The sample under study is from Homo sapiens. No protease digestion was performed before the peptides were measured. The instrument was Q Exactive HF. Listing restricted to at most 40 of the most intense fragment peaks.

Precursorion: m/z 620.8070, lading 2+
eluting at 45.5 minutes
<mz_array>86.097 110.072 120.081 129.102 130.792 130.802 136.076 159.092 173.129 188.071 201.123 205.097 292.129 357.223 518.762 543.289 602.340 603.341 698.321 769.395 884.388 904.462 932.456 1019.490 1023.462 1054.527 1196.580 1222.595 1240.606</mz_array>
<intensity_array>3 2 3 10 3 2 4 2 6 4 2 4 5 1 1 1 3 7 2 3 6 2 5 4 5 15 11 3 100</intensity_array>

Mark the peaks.
y1 +W = 205.097; y2 +S = 292.129; y5 +RSY = 698.321; y7 +GE = 884.388; b2 +TV = 201.123; b3 +R = 357.223; b5 +GE = 543.289; b9++ = 518.762; y8-NH3 = 1023.462; b7-NH3 = 769.395; b8-NH3 = 932.456; b9-NH3 = 1019.490; a2 = 173.129; precursor = 1240.606; immonium Y = 136.076; immonium W = 159.092

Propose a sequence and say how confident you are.
TVRGERSYSW (confidence 99%)

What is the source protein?
Microtubule-associated protein RP/EB family member 2 (MAPRE2, Q15555), residues 33 to 42.

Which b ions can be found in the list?
b2, b3, b5 and b9.

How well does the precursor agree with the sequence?
The m/z calculates to 620.8071, so the error is -0.2 ppm.